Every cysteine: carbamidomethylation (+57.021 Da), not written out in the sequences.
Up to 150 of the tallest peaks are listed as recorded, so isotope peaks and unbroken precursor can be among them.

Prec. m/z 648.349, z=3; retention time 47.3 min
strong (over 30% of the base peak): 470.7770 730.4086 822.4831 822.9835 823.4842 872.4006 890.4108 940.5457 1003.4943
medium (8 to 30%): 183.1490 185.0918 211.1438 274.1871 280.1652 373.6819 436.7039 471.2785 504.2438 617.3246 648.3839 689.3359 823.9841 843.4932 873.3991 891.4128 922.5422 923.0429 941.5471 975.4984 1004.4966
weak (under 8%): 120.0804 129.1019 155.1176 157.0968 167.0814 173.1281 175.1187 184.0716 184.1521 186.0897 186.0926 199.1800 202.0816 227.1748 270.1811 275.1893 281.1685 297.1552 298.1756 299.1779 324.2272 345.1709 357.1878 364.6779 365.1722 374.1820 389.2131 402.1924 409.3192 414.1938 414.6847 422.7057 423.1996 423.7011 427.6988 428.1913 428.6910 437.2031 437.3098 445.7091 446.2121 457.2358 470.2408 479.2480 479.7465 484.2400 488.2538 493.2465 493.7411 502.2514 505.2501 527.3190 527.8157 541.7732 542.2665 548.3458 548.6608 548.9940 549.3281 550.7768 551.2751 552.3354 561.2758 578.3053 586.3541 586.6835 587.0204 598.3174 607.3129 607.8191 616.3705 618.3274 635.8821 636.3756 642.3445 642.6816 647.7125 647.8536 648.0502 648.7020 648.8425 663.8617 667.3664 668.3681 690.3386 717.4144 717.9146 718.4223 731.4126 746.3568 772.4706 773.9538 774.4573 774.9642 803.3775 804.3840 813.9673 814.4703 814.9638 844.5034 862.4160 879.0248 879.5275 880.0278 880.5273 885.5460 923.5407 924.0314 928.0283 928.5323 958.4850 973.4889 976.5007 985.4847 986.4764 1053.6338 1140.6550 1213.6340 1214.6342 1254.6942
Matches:
* RAEFGQGGSLPILLDDVR | 99%
Molecular formula: C85H139N25O27; Share of listed intensity explained: 65%; Precursor neutral mass: 1942.025 Da
Fragment assignments:
mz,ion
120.08,imm. F
175.12,y1
183.15,internal LP-CO
184.07,internal GGS-H2O
184.15,internal LP-CO 13C
199.18,internal IL-CO
202.08,internal GGS
211.14,internal LP
227.17,internal IL
274.19,y2
275.19,y2 13C
280.17,internal SLP-H2O
281.17,internal SLP-H2O 13C
298.18,internal SLP
299.18,internal SLP 13C
324.23,internal LPI
345.17,b6++
357.19,b3
364.68,b7-H2O++
365.17,b7-NH3++
373.68,b7++
374.18,b7++ 13C
389.21,y3
402.19,b8++
436.70,b9-H2O++
437.20,b9-H2O++ 13C
437.31,internal LPIL
445.71,b9++
446.21,b9++ 13C
470.78,y8++
471.28,y8++ 13C
493.25,b10-H2O++
493.74,b10-NH3++
502.25,b10++
504.24,y4
505.25,y4 13C
527.32,y9++
527.82,y9++ 13C
541.77,b11-H2O++
542.27,b11-NH3++
550.78,b11++
551.28,b11++ 13C
552.34,internal PILLD
561.28,b5
598.32,b12-H2O++
607.31,b12++
607.82,b12++ 13C
617.32,y5
618.33,y5 13C
642.34,p-H2O+++
642.68,p-H2O+++ 13C
663.86,b13++
667.37,internal PILLDD
668.37,internal PILLDD 13C
689.34,b6
690.34,b6 13C
730.41,y6
731.41,y6 13C
746.36,b7
803.38,b8
804.38,b8 13C
843.49,y7
844.50,y7 13C
862.42,a9
872.40,b9-H2O
873.40,b9-H2O 13C
890.41,b9
891.41,b9 13C
922.54,y8-H2O
923.54,y8-H2O 13C
940.55,y8
941.55,y8 13C
975.50,a10
976.50,a10 13C
985.48,b10-H2O
1003.49,b10
1004.50,b10 13C
1053.63,y9
1140.66,y10
1213.63,b12
1214.63,b12 13C
1254.69,y12

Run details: Experimental condition: run type: standard. Which fragmentation method? HCD. These are synthetic peptides, not a digest.